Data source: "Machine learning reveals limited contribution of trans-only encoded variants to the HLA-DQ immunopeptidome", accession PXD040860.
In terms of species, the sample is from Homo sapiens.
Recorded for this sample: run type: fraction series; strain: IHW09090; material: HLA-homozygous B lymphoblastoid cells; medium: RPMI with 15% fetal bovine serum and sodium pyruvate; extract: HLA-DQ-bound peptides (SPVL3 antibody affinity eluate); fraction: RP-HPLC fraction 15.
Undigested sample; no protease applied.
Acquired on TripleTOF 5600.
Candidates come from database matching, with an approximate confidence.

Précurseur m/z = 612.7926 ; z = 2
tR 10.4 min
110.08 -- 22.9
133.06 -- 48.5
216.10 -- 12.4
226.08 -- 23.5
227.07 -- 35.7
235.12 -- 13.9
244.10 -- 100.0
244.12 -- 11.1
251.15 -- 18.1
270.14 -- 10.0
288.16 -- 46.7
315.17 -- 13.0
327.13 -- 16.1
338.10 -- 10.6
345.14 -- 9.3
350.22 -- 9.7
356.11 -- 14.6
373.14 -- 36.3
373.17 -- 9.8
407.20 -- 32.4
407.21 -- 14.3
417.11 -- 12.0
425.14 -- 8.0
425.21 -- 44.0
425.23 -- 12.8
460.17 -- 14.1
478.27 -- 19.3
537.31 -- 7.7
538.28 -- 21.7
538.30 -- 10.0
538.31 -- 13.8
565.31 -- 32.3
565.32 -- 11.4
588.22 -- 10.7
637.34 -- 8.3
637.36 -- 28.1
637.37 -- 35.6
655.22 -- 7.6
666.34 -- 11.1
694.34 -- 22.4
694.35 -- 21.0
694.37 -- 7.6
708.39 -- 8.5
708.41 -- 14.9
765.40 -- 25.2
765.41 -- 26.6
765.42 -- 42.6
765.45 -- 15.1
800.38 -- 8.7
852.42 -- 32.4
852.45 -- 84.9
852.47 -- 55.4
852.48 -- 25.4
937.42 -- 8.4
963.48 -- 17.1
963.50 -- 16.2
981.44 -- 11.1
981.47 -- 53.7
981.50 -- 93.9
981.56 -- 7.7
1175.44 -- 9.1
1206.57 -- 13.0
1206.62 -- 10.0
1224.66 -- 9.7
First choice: DQESGAVIHPAT
ID confidence: 99%
Runners-up: none close
Formula: C51H81N15O20 | Theoretical neutral mass: 1223.5782 Da | Precursor mass error: -6.2 ppm | Matched intensity: 51% | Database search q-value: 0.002 | Protein match: Tumor necrosis factor receptor superfamily member 19 (TNFRSF19, Q9NS68)
Peak identities: 288.16 = y3 | 425.21 = y4 | 538.30 = y5 | 637.37 = y6 | 708.41 = y7 | 765.42 = y8 | 852.45 = y9 | 981.50 = y10 | 244.10 = b2 | 373.14 = b3 | 460.17 = b4 | 588.22 = b6 | 800.38 = b8 | 937.42 = b9 | 270.14 = y3-H2O | 407.21 = y4-H2O | 963.50 = y10-H2O | 226.08 = b2-H2O | 227.07 = b2-NH3 | 356.11 = b3-NH3 | 216.10 = a2 | 345.14 = a3 | 235.12 = internal-HP | 251.15 = internal-IH | 315.17 = internal-SGAV | 350.22 = internal-VIH